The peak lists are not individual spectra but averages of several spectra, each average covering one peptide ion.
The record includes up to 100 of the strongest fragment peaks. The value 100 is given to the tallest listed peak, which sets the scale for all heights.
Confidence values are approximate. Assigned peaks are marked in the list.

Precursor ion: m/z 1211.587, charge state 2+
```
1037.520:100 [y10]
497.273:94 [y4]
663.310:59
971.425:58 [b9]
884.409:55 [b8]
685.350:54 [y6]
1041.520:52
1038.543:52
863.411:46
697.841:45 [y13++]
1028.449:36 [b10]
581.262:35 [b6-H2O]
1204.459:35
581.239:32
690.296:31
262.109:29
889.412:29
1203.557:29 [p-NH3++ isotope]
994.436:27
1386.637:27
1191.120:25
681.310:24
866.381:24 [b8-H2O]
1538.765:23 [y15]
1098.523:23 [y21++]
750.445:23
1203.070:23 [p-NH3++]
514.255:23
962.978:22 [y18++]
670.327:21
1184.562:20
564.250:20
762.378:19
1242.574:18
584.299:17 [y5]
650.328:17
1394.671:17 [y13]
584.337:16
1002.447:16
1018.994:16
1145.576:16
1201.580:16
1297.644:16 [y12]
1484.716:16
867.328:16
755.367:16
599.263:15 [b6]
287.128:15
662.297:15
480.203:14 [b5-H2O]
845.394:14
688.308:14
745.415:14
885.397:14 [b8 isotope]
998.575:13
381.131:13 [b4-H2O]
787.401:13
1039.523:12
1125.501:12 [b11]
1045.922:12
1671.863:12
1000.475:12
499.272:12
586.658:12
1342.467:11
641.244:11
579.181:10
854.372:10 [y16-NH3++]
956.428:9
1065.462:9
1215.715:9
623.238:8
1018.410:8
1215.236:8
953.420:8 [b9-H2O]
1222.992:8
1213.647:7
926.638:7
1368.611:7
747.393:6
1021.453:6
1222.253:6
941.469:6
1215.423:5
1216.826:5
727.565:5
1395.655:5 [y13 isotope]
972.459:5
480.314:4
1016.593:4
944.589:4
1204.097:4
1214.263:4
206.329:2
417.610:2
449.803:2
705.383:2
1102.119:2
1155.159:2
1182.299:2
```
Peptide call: EPDGVTVWSGPPYPPGTTSPPQR, secure
Modifications: none
Calculated mass: 2421.1601 Da
Residues the ladder does not order: E1-P2, D3-V5, V7-W8, P12-Y13, P14-T17, P20-R23

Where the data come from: Source organism: Zea mays. Frag. method: CID.